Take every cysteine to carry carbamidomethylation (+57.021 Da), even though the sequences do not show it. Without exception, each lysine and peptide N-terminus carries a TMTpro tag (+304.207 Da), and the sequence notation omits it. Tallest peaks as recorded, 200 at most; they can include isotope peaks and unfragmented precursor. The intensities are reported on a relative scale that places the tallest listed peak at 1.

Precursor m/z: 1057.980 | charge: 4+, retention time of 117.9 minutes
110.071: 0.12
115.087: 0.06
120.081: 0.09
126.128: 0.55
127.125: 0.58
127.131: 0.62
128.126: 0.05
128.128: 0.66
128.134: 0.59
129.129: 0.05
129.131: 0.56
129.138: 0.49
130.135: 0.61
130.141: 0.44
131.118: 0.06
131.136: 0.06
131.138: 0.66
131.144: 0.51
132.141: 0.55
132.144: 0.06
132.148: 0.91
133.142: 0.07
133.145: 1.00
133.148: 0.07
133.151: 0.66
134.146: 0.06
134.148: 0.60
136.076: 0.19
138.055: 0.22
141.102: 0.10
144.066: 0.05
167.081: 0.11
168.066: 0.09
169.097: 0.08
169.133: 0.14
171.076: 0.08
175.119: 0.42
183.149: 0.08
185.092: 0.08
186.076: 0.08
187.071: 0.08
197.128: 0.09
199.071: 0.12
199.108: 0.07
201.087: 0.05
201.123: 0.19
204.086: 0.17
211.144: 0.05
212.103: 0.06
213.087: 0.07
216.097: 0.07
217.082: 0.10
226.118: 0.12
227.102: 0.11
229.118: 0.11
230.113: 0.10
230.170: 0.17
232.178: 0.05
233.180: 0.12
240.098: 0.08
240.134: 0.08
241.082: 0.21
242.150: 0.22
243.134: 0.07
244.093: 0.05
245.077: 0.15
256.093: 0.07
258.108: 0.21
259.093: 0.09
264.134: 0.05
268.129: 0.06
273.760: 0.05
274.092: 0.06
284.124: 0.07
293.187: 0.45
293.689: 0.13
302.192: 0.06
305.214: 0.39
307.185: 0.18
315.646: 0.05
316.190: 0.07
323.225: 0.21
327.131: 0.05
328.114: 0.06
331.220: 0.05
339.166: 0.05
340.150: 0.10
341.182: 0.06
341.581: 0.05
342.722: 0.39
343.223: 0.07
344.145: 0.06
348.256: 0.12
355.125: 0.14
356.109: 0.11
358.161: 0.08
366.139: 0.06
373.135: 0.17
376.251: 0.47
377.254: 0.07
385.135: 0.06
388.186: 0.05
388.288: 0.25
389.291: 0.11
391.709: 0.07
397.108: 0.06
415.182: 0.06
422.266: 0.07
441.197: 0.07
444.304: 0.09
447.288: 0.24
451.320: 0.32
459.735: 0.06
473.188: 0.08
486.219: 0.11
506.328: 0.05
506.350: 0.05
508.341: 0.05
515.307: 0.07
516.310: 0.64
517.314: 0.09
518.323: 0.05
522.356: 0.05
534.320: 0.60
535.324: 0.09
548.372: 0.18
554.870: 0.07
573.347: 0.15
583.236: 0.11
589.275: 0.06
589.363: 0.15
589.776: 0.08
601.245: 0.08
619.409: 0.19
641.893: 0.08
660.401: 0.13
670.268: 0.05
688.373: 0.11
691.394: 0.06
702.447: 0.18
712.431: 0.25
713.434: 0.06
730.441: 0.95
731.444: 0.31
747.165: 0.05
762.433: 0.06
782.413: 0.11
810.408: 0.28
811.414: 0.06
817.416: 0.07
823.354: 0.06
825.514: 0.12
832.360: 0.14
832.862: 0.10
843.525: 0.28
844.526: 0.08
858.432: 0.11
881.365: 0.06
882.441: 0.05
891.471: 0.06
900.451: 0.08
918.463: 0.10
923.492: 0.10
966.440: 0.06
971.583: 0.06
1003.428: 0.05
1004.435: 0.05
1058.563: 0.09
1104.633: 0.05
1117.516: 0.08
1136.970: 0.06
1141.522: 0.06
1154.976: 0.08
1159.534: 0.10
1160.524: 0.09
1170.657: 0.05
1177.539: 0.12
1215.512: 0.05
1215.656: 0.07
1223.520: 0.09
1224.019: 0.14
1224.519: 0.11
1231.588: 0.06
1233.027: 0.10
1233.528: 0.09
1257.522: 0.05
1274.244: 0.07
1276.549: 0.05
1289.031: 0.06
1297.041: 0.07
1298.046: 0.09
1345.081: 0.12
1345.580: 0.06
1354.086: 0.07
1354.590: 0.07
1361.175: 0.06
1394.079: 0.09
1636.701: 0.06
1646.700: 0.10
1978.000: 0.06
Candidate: AAS[+79.9663]PVLQEDIDIEGVQSEGQDNGAEDSGDTEDELRR (prob. 55%); alternatively AASPVLQEDIDIEGVQS[+79.9663]EGQDNGAEDSGDTEDELRR (prob. 30%)
Positional isomers that this scan does not fully resolve.
Source protein: DNA repair protein XRCC1 (XRCC1, P18887)
Location: 459-494
Identified fragments (best match): 133.145 reporter | 132.148 reporter | 133.151 reporter | 131.138 reporter | 128.128 reporter | 516.310 b3-H3PO4 | 127.131 reporter | 130.135 reporter | 134.148 reporter | 128.134 reporter | 127.125 reporter | 129.131 reporter | 126.128 reporter | 132.141 reporter | 131.144 reporter | 129.138 reporter | 376.251 b1 | 130.141 reporter | 175.119 y1 | 305.214 whole tag | 810.408 b5 | 712.431 b5-H3PO4 | 447.288 b2 | 258.108 GAE internal | 373.135 QED internal | 573.347 y4 | 1224.019 y23-H2O^2+ M+1 | 832.360 y15^2+ | 355.125 QED-H2O internal | 825.514 b6-H3PO4 | 1345.081 y25-NH3^2+ | 348.256 a1 | 1177.539 y10 | 782.413 a5 | 486.219 LQED internal | 1224.519 y23-H2O^2+ M+2 | 688.373 y5 | 923.492 b6 | 918.463 y7 | 832.862 y15^2+ M+1 | 340.150 EDI-H2O internal | 1159.534 y10-H2O | 1646.700 y15-NH3 | 1223.520 y23-H2O^2+ | 517.314 b3-H3PO4 M+1 | 444.304 y3 | 473.188 EDID internal | 240.098 GAE-H2O internal | 358.161 EDI internal | 900.451 y7-H2O | 377.254 b1 M+1 | 133.142 reporter | 817.416 y6 | 133.148 reporter | 1297.041 y24^2+ | 459.735 y7^2+ | 811.414 b5 M+1 | 415.182 DIEG internal | 1345.580 y25-NH3^2+ M+1 | 881.365 y16-NH3^2+ | 132.144 reporter | 713.434 b5-H3PO4 M+1 | 344.145 DID internal | 823.354 y15-H2O^2+ | 131.136 reporter | 589.275 y10^2+ | 134.146 reporter | 331.220 y2 | 129.129 reporter | 128.126 reporter

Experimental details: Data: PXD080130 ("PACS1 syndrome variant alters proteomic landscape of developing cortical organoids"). The sample analysed here came from Homo sapiens. The sample: material: cortical organoids. Cleavage enzyme: trypsin. Precursors were fragmented using HCD; instrument: Orbitrap Fusion Lumos.